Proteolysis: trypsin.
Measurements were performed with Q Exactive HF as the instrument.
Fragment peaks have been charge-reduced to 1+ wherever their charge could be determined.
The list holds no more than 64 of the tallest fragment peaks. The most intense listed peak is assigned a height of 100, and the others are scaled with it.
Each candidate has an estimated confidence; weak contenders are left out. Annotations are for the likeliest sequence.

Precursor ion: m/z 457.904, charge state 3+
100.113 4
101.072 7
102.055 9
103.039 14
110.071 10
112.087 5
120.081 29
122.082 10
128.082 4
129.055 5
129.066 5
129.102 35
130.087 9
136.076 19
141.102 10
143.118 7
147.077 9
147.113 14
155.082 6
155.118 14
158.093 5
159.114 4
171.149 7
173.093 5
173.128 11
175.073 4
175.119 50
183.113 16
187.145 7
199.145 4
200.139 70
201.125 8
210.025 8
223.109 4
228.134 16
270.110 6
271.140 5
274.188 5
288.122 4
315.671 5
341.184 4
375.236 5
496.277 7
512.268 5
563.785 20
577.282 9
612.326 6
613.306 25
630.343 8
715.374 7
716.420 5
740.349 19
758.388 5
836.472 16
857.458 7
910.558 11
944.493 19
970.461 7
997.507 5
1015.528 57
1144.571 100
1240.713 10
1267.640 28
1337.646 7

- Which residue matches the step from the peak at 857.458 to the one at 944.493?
  Peak-to-peak difference 87.035; matches serine (S), residue mass 87.032.

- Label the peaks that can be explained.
  175.119	y1
315.671	y5++
758.388	y6
857.458	y7
944.493	y8
1015.528	y9
1144.571	y10
228.134	b2
158.093	y1-NH3
612.326	y5-H2O
613.306	y5-NH3
563.785	y10-H2O++
200.139	a2
101.072	Imm-Q
102.055	Imm-E
112.087	Imm-R-NH3

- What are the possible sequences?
  NIEASVQPSRDR [firm]

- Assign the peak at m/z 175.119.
  The ion y1 accounts for m/z 175.119: the last residue (R), charge 1+.